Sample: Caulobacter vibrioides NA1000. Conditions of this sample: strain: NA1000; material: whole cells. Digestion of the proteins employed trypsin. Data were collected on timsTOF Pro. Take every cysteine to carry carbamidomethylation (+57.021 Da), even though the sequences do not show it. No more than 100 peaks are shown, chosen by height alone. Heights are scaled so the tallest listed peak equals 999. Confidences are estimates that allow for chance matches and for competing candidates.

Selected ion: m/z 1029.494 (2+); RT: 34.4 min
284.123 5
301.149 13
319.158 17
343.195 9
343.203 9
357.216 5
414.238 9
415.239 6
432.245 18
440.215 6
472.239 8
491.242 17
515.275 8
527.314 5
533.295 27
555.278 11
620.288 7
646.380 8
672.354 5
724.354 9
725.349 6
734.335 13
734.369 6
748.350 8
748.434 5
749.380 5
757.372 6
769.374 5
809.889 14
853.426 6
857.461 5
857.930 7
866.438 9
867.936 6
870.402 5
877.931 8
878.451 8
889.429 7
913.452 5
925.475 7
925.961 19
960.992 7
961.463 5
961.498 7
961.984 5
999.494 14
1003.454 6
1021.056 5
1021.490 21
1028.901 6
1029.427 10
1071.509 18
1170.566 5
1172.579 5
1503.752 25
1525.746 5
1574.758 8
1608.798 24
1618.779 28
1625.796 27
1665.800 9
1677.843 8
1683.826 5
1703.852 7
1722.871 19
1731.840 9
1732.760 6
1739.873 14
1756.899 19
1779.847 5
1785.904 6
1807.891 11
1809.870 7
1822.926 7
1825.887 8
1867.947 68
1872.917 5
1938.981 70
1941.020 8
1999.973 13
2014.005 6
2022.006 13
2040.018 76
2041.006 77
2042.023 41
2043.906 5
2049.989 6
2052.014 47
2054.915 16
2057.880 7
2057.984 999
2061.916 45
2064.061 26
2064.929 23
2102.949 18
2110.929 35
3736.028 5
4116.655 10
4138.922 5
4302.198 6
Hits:
1) YYLN(deam)GLYVHTVNEGGETK	fairly high, 90%
Mods: deamidation on N4; Molecular formula: C93H136N22O31; Calculated mass: 2056.9742 Da; Intensity explained: 49%; From protein: Beta sliding clamp (dnaN, B8GXP6); Location: 154-171; Species: Caulobacter vibrioides; Order not shown by the fragments: G5-Y7, H9-V11, G14-K18
Assigned peaks: 440.22 b3 | 491.24 y5 | 620.29 y6 | 734.34 y7 | 809.89 y15^2 | 857.93 y16-NH3^2 | 866.44 y16^2 | 870.40 b7-H2O | 1071.51 y10 | 1170.57 y11 | 1503.75 y14 | 1618.78 y15 | 1731.84 y16 | 2057.98 precursor